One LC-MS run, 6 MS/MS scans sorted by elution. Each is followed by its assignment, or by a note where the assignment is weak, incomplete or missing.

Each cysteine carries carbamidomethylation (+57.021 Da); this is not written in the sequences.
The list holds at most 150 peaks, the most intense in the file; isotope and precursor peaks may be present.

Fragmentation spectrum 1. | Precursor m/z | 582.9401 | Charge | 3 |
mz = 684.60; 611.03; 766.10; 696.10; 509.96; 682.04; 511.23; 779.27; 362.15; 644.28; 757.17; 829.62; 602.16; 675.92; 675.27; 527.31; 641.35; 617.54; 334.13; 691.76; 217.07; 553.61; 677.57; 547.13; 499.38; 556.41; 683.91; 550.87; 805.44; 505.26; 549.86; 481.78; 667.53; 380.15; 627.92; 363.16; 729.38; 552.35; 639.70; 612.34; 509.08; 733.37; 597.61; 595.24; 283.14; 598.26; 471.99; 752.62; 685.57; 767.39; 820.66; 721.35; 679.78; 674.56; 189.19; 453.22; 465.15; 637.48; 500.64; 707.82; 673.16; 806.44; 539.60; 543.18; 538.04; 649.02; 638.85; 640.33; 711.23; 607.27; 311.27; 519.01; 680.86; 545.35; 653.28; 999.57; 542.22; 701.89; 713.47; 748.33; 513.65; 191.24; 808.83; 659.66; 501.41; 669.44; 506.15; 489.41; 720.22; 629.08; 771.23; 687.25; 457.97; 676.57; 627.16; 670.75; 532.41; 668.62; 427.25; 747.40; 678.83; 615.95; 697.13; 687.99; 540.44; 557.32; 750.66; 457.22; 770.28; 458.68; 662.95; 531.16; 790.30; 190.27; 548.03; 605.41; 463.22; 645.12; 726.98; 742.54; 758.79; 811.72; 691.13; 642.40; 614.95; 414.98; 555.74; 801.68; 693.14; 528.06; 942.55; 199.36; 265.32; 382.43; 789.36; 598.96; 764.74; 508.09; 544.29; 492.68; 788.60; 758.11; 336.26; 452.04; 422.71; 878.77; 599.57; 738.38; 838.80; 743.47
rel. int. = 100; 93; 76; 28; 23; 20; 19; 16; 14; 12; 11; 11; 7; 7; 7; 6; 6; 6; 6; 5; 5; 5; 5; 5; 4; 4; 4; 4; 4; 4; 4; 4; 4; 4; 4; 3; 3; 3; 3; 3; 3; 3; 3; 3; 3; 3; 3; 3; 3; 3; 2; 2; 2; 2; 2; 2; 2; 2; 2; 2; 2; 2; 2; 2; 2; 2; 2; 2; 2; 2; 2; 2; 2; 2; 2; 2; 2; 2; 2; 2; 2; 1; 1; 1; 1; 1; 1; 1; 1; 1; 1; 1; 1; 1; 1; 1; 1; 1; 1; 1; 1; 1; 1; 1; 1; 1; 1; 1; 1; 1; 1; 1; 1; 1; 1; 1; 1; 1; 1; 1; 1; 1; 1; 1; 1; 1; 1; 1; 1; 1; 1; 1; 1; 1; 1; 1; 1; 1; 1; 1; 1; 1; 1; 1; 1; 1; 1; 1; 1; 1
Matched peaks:
ion	m/z
y13++	684.60
y12++	611.03
y14++	766.10
y10++	509.96
y14+++	511.23
b14++	779.27
b3-H2O+	362.15
y14-H2O++	757.17
b15++	829.62
b4+	527.31
y6+	617.54
b2+	217.07
y8+	805.44
b3+	380.15
b3-H2O+ 13C	363.16
b6+	729.38
b5+	598.26
a2+	189.19
y8+ 13C	806.44
Top hit: DTYFAMGRGMQRAATA, secure, 99%

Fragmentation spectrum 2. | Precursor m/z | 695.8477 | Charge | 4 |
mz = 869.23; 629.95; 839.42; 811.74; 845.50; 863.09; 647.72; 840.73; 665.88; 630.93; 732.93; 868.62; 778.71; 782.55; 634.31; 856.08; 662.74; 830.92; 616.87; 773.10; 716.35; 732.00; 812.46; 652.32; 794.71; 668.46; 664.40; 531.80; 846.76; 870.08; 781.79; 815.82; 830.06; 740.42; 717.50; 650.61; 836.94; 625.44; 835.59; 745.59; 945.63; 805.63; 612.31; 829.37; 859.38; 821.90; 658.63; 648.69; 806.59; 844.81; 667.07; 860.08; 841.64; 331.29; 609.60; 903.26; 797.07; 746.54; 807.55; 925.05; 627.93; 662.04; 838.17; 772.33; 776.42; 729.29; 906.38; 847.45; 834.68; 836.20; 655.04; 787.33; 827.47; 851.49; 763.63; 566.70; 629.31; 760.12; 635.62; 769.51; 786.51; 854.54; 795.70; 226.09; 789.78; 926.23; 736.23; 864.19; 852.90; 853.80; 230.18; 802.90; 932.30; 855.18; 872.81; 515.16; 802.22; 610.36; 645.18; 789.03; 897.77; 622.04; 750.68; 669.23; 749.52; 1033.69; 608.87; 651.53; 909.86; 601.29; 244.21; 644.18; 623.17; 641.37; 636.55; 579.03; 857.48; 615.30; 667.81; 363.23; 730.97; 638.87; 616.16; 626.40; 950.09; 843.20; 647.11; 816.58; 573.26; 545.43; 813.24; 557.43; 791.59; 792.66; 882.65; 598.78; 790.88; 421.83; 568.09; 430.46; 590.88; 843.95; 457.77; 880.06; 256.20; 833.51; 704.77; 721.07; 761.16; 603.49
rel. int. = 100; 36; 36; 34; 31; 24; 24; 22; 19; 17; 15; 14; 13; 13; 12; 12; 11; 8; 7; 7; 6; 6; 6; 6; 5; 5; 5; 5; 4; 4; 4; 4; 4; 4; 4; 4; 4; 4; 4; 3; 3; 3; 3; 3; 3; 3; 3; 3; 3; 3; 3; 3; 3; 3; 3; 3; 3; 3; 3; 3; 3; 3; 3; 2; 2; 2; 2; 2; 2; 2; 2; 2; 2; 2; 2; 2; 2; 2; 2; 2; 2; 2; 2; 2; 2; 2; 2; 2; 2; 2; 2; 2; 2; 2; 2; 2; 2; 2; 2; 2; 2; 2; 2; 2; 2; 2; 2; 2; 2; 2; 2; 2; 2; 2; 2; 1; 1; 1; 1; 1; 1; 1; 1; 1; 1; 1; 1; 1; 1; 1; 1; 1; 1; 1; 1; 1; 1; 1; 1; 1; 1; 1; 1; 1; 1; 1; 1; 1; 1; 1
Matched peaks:
ion	m/z
b25+++	869.23
b23+++	811.74
b24+++	845.50
b22+++	778.71
b6+	716.35
b6+ 13C	717.50
Top hit: DKHYGDPTFASSGVKRGEGLMVVTATG, probable, 90%

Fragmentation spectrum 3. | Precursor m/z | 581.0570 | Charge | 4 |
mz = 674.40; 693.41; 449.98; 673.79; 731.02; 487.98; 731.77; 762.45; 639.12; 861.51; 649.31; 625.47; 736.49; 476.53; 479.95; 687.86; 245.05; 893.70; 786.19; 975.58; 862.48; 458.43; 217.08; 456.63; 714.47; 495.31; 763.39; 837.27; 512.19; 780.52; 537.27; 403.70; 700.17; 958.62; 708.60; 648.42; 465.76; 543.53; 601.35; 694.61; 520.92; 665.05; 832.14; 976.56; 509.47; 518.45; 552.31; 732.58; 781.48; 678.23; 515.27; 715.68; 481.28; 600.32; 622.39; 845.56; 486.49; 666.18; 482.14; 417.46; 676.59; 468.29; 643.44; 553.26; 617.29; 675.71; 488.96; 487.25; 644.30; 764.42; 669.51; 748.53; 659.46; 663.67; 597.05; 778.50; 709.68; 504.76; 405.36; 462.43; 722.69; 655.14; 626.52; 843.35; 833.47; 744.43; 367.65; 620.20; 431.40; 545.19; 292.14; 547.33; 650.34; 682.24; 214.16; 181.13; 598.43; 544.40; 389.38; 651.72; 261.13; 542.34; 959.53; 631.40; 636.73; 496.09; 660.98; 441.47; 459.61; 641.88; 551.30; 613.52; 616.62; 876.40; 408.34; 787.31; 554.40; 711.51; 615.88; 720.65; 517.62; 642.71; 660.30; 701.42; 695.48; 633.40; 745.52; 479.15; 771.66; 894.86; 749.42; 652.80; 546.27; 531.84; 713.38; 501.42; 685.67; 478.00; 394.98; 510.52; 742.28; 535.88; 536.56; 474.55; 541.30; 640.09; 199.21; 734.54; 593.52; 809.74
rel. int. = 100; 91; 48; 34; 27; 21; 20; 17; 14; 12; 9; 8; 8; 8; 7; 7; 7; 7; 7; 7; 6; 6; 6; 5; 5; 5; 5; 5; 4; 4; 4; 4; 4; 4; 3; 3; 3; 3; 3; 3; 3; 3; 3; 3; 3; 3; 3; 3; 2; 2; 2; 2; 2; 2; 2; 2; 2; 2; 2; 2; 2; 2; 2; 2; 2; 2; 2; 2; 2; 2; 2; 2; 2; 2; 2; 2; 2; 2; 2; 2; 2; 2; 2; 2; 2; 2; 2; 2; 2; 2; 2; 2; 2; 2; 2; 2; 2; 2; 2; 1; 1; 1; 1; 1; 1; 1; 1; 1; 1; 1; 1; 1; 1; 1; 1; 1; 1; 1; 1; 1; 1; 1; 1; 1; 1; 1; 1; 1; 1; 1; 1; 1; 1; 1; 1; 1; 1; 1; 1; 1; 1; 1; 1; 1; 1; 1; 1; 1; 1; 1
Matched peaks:
ion	m/z
y18+++	693.41
y12+++	449.98
y12++	673.79
y13++	731.02
y13+++	487.98
b6+	762.45
y17+++ or b17-H2O+++	639.12
b7+	861.51
b5+	649.31
y11++	625.47
b2+	245.05
b8+	975.58
b7+ 13C	862.48
a2+	217.08
b6+ 13C	763.39
y14++	780.52
y5+	648.42
b8+ 13C	976.56
b5+ 13C	650.34
Top hit: DEYKIIVNPINSESAMKKIE, secure, 99%

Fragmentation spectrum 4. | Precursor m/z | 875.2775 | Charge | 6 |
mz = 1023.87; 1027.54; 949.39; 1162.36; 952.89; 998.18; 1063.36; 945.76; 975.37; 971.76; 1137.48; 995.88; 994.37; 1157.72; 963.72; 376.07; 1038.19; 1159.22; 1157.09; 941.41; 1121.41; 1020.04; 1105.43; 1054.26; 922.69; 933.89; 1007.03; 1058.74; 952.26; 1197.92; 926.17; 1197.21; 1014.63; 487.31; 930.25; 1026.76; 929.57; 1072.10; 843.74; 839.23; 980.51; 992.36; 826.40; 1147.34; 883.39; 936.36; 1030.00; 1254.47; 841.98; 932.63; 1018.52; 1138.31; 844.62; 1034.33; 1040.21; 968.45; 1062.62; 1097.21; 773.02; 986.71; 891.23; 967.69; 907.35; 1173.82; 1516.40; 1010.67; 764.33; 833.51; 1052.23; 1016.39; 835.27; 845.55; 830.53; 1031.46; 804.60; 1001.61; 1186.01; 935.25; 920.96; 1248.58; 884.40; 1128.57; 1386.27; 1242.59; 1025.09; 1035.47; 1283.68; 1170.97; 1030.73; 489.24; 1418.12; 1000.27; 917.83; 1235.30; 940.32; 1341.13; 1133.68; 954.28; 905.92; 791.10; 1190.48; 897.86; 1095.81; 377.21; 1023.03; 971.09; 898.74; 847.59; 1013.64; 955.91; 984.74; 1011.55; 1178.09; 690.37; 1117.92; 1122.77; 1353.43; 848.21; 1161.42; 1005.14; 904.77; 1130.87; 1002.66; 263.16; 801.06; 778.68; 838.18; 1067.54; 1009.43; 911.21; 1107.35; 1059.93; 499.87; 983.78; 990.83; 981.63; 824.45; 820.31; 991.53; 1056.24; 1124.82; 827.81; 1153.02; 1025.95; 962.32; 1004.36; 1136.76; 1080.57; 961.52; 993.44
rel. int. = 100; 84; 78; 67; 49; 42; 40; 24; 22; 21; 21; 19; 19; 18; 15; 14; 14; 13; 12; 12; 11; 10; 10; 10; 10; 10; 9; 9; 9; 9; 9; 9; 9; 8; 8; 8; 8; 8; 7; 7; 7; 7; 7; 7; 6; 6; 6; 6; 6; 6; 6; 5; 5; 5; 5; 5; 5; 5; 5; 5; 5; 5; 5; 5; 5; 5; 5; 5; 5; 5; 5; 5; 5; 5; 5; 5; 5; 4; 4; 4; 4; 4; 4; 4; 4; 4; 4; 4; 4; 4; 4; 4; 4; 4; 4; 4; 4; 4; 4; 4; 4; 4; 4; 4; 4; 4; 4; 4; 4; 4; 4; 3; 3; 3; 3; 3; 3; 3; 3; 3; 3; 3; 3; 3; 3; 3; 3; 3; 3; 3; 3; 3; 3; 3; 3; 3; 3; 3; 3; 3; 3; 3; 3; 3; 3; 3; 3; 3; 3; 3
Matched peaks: none made
Top hit: unassigned

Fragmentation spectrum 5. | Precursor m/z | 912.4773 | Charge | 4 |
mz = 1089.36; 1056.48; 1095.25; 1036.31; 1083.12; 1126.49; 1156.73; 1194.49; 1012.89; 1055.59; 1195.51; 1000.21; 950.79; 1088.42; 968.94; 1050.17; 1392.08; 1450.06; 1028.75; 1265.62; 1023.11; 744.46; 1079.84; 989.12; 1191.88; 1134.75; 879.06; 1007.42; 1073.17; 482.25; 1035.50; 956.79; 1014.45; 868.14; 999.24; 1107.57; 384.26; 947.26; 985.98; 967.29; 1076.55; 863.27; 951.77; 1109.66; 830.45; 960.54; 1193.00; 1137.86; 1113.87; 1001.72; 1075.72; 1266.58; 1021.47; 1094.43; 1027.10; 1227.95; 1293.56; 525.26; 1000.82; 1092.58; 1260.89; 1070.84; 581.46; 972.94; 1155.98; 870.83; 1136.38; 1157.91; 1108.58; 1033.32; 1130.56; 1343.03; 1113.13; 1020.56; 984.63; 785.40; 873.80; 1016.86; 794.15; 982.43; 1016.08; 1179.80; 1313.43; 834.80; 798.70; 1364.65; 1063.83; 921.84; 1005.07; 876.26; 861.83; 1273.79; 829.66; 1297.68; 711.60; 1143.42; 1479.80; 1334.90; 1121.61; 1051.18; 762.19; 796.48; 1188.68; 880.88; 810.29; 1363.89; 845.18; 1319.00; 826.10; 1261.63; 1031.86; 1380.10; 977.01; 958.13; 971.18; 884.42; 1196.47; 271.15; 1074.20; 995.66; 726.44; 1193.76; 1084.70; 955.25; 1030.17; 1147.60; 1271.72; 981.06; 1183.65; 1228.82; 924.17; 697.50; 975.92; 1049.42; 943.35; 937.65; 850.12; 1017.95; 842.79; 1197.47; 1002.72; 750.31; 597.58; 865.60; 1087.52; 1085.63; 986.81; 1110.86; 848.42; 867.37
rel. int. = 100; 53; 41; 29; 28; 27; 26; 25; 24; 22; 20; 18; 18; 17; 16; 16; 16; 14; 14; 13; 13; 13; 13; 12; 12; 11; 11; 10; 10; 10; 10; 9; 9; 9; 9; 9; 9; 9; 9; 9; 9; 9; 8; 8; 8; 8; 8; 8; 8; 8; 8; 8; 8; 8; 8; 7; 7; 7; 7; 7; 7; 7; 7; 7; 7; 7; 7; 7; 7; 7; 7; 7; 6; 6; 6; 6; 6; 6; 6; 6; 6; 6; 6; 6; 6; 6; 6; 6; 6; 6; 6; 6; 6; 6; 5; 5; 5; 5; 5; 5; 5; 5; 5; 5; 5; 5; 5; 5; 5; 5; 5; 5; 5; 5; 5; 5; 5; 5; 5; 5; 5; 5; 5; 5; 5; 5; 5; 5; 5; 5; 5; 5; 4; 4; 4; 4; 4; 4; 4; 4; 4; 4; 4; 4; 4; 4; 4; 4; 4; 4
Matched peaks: none made
Top hit: no reliable match

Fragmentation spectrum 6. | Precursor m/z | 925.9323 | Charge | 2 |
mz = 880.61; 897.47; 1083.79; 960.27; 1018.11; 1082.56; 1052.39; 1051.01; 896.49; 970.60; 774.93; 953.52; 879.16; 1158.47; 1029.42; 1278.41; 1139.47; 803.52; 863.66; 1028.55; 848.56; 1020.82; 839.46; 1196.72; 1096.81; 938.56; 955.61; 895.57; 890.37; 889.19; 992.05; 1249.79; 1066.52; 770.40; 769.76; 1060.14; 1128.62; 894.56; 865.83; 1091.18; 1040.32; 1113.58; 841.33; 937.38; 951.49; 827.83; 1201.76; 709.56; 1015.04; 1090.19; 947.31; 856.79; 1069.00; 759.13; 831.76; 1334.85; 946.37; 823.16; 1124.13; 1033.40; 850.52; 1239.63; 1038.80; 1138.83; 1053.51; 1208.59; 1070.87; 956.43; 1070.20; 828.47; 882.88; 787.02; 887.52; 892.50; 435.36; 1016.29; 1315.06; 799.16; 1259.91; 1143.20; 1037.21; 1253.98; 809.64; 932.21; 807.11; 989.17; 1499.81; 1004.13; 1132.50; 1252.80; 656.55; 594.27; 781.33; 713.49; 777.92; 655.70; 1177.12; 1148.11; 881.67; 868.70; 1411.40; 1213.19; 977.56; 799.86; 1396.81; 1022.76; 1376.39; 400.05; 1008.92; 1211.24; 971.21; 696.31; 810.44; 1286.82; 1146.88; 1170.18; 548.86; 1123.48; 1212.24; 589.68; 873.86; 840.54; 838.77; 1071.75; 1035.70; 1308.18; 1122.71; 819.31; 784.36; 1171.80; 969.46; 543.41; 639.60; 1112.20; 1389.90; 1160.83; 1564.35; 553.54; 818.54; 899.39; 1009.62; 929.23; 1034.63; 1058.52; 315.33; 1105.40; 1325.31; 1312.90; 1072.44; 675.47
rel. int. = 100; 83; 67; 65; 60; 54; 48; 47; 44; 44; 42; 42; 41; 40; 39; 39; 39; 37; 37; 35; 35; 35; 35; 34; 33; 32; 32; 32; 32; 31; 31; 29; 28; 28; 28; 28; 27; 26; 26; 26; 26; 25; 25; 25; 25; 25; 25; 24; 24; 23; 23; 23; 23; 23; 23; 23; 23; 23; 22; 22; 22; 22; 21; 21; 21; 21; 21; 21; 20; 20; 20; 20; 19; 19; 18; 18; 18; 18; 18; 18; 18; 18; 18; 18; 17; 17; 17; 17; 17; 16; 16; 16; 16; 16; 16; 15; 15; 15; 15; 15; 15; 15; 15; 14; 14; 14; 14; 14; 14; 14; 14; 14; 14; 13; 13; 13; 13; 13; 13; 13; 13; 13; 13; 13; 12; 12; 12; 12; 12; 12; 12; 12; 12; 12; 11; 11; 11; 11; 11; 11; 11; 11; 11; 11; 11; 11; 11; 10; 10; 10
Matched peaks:
ion	m/z
y10+	1082.56
y8+	896.49
b9+	955.61
b9+ 13C	956.43
y7+	781.33
b5+	543.41
Top hit: DAQVEILSVDNNGCFLG, favoured, 65% or anything else, outside chance, 35%

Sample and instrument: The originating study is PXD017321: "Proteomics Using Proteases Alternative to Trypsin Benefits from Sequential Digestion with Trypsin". This one is from Schizosaccharomyces pombe OY26. Sample details: strain: oy26; material: whole cell lysate; extract: in-gel digest with AspN. Cleaved with Asp-N. Data were collected with CID fragmentation on LTQ Orbitrap Elite. Expect fragment mass errors of up to 0.5 m/z.